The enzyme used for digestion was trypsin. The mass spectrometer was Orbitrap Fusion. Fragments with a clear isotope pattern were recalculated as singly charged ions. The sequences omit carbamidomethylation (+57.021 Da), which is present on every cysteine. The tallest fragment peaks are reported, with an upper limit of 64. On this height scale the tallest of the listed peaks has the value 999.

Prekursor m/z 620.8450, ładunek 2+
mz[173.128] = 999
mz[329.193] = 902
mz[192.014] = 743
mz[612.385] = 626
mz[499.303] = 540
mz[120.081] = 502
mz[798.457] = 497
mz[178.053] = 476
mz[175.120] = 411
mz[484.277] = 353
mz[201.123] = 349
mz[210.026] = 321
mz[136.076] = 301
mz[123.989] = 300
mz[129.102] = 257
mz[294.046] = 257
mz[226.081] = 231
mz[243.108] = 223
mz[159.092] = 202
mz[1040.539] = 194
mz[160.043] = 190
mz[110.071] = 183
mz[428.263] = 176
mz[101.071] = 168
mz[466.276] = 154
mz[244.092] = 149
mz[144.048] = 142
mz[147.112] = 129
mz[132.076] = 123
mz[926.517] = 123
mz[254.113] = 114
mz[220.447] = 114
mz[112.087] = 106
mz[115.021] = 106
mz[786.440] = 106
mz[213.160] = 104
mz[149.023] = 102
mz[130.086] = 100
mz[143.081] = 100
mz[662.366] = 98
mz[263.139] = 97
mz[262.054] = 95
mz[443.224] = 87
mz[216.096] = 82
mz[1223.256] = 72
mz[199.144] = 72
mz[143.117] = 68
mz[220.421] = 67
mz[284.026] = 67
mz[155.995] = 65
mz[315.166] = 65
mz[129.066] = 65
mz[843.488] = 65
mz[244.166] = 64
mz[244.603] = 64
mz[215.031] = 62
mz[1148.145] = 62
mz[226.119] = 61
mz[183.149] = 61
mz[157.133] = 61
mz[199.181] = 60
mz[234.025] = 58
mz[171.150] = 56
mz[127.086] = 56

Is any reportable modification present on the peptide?
None.

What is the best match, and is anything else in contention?
TVNQWLAVPGR
Conf.: 99%

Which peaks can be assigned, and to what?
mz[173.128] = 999 a_2
mz[329.193] = 902 y_3
mz[192.014] = 743 unknown
mz[612.385] = 626 y_6
mz[499.303] = 540 y_5
mz[120.081] = 502 unknown
mz[798.457] = 497 y_7
mz[178.053] = 476 unknown
mz[175.120] = 411 y_1
mz[484.277] = 353 unknown
mz[201.123] = 349 b_2
mz[210.026] = 321 unknown
mz[136.076] = 301 unknown
mz[123.989] = 300 unknown
mz[129.102] = 257 unknown
mz[294.046] = 257 unknown
mz[226.081] = 231 unknown
mz[243.108] = 223 unknown
mz[159.092] = 202 imm W
mz[1040.539] = 194 unknown
mz[160.043] = 190 unknown
mz[110.071] = 183 unknown
mz[428.263] = 176 y_4
mz[101.071] = 168 imm Q
mz[466.276] = 154 unknown
mz[244.092] = 149 unknown
mz[144.048] = 142 unknown
mz[147.112] = 129 unknown
mz[132.076] = 123 unknown
mz[926.517] = 123 y_8
mz[254.113] = 114 unknown
mz[220.447] = 114 unknown
mz[112.087] = 106 imm R-17
mz[115.021] = 106 unknown
mz[786.440] = 106 unknown
mz[213.160] = 104 unknown
mz[149.023] = 102 unknown
mz[130.086] = 100 unknown
mz[143.081] = 100 unknown
mz[662.366] = 98 unknown
mz[263.139] = 97 unknown
mz[262.054] = 95 unknown
mz[443.224] = 87 b_4
mz[216.096] = 82 unknown
mz[1223.256] = 72 unknown
mz[199.144] = 72 unknown
mz[143.117] = 68 unknown
mz[220.421] = 67 unknown
mz[284.026] = 67 unknown
mz[155.995] = 65 unknown
mz[315.166] = 65 b_3
mz[129.066] = 65 unknown
mz[843.488] = 65 unknown
mz[244.166] = 64 unknown
mz[244.603] = 64 unknown
mz[215.031] = 62 unknown
mz[1148.145] = 62 unknown
mz[226.119] = 61 unknown
mz[183.149] = 61 unknown
mz[157.133] = 61 unknown
mz[199.181] = 60 unknown
mz[234.025] = 58 unknown
mz[171.150] = 56 unknown
mz[127.086] = 56 unknown